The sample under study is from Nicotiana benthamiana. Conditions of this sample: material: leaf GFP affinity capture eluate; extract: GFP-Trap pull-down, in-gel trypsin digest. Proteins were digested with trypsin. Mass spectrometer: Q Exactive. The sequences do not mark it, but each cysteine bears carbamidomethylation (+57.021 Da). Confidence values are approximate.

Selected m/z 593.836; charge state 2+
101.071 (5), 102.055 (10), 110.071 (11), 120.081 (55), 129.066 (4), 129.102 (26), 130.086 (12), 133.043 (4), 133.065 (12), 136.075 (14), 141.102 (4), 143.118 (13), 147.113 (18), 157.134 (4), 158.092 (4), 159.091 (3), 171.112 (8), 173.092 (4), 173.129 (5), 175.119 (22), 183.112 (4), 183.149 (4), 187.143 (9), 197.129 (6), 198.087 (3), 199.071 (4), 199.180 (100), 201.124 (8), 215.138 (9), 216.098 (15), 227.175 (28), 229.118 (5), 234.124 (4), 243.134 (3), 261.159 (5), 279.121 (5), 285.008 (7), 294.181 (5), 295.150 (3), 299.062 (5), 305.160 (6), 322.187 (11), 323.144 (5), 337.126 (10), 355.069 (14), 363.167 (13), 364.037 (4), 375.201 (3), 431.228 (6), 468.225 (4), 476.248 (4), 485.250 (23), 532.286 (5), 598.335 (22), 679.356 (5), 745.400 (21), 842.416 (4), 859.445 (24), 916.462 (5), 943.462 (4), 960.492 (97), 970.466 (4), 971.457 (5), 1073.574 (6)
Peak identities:
175.119 y1+ +R
322.187 y2+ +F
485.250 y3+ +Y
598.335 y4+ +L
745.400 y5+ +F
859.445 y6+ +N
960.492 y7+ +T
1073.574 y8+ +I
227.175 b2+ +LI
158.092 y1-NH3+
305.160 y2-NH3+
468.225 y3-NH3+
842.416 y6-NH3+
943.462 y7-NH3+
199.180 a2+
187.143 int. IT-CO
197.129 int. IT-H2O
198.087 int. TN-H2O
215.138 int. IT
216.098 int. TN
261.159 int. FL
363.167 int. TNF
375.201 int. NFL
476.248 int. ITNF
120.081 imm. F
136.075 imm. Y
Assignment: LITNFLYFR - very high
PTMs: none; Calculated monoisotopic mass: 1185.6546 Da; Share of listed intensity explained: 66%; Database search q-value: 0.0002; Precursor neutral mass: 1185.657 Da